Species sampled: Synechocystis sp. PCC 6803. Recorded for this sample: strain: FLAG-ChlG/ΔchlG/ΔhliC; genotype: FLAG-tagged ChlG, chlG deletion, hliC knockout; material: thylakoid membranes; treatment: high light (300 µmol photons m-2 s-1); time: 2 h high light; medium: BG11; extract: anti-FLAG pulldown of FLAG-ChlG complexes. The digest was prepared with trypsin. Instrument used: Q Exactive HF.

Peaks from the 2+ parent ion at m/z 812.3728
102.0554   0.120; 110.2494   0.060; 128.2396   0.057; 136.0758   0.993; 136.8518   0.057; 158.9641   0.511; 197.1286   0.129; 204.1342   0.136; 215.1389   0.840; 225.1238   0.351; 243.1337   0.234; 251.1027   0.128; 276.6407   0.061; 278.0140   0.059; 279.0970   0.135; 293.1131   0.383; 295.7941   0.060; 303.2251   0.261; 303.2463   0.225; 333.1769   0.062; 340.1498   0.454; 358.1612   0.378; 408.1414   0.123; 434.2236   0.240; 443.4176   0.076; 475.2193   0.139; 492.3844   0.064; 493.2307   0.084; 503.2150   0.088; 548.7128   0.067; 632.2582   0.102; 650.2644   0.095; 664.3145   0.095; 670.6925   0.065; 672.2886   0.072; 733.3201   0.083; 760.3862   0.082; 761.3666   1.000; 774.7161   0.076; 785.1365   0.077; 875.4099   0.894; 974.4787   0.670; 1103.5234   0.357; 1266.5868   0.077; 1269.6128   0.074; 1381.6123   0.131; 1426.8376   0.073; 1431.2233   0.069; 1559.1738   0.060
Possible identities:
  ELDYEVNPTQ(deam)TEGK (high, 95%)
Modifications: deamidation on Q10
Monoisotopic mass: 1622.7312 Da
Precursor mass error: -0.1 ppm
Share of listed intensity explained: 75%
Cleavages seen: 10 of 13
Observed mass: 1622.731 Da
Residues whose order the peaks leave open: E1-L2, T9-Q10, G13-K14
Matched peaks:
  204.1342 y2
  333.1769 y3
  434.2236 y4
  664.3145 y6
  761.3666 y7
  875.4099 y8
  974.4787 y9
  1103.5234 y10
  1266.5868 y11
  1381.6123 y12
  243.1337 b2
  358.1612 b3
  650.2644 b5
  225.1238 b2-H2O
  340.1498 b3-H2O
  503.2150 b4-H2O
  632.2582 b5-H2O
  102.0554 a1
  215.1389 a2
  251.1027 int(DY-CO)
  279.0970 int(DY)
  293.1131 int(YE)
  408.1414 int(DYE)
  136.0758 imm(Y)